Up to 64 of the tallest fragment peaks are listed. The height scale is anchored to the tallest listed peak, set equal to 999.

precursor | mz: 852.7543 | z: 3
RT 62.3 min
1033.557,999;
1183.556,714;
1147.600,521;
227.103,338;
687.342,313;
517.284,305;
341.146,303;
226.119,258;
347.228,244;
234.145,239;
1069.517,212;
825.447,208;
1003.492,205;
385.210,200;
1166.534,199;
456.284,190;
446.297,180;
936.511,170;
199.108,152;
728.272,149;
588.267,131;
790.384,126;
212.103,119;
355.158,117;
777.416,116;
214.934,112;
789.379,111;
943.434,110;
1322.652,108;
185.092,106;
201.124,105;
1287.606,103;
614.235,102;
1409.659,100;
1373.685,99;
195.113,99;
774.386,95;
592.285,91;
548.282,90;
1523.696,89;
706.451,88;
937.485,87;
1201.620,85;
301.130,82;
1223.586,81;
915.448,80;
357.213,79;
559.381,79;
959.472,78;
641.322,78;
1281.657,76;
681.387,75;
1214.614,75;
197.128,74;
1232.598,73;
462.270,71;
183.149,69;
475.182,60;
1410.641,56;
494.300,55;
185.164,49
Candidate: VKVEPQEGSDNPENPDDFLVLSK - very strong
Modified residues: none; Theoretical neutral mass: 2555.2391 Da; Precursor error: +0.8 ppm; Matched intensity: 67%; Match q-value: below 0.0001; Species: Mus musculus; Observed mass: 2555.241 Da
Assignments:
y9	1033.56
b11	1183.56
y10	1147.60
EP internal	227.10
y12++	687.34
y9++	517.28
NPE internal	341.15
PQ internal	226.12
y3	347.23
y2	234.15
b10	1069.52
b11-NH3	1166.53
b4	456.28
y4	446.30
y8	936.51
EP-CO internal	199.11
PDDFL internal	588.27
NP internal	212.10
EPQ internal	355.16
LS internal	201.12
b13	1409.66
y12	1373.69
b11++	592.29
b14	1523.70
y6	706.45
KVE internal	357.21
y5	559.38
b6	681.39
PDDF internal	475.18

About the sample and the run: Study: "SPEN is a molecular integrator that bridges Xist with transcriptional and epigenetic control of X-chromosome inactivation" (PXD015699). Organism: Mus musculus. Sample details: material: nuclear extract; extract: GFP-trap immunoprecipitate. Proteolysis was carried out with trypsin. Instrument: Q Exactive HF-X, HCD.